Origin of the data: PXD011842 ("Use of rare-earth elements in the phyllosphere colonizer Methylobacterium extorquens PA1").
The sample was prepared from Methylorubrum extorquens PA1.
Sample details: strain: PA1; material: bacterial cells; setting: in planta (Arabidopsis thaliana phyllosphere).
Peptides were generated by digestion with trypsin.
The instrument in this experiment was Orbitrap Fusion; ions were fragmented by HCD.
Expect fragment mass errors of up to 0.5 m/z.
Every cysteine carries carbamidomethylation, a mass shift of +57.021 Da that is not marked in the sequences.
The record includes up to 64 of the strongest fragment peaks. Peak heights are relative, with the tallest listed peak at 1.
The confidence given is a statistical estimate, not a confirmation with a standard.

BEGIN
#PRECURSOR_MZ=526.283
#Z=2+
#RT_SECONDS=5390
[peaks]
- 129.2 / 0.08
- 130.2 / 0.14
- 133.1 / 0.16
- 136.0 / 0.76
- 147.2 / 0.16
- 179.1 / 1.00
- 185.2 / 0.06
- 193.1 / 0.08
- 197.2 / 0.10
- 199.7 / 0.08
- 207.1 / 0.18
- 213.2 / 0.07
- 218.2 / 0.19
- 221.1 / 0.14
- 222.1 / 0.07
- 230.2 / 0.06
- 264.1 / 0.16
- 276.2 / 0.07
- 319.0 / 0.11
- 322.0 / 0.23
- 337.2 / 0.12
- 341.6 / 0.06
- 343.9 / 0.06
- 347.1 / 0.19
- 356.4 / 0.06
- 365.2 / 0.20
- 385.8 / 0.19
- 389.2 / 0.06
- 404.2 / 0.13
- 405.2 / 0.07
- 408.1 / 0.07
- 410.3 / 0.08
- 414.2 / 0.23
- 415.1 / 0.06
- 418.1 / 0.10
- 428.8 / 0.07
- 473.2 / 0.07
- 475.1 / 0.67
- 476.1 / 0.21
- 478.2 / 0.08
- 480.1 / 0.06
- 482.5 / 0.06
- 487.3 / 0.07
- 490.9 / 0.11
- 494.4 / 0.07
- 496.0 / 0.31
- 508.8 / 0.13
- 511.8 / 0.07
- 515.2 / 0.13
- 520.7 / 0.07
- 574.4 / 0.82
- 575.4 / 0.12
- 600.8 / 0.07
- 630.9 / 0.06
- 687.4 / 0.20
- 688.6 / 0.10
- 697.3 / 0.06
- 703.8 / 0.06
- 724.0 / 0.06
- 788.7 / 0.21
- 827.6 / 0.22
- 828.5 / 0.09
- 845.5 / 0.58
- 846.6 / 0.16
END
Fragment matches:
129.2 → y1-H2O
130.2 → y1-NH3
136.0 → Y immonium
147.2 → y1
179.1 → a1
207.1 → b1
218.2 → y2
264.1 → b2
337.2 → a3
347.1 → b3-H2O
365.2 → b3
404.2 → y3
475.1 → y4
476.1 → y4 isotope
478.2 → b4
574.4 → y5
575.4 → y5 isotope
687.4 → y6
845.5 → y8
846.6 → y8 isotope
Peptide: [Carbamyl]-YGTLVAWAK
Confidence in the match: 0.85
Other contenders: none close
Modifications: carbamylation on the N-terminus
Theoretical neutral mass: 1050.5498 Da
Share of listed intensity explained: 58%
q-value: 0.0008
Protein match: Ferritin-like domain-containing protein (BK022_08380, A0A1S1P6T4)
Observed mass: 1050.551 Da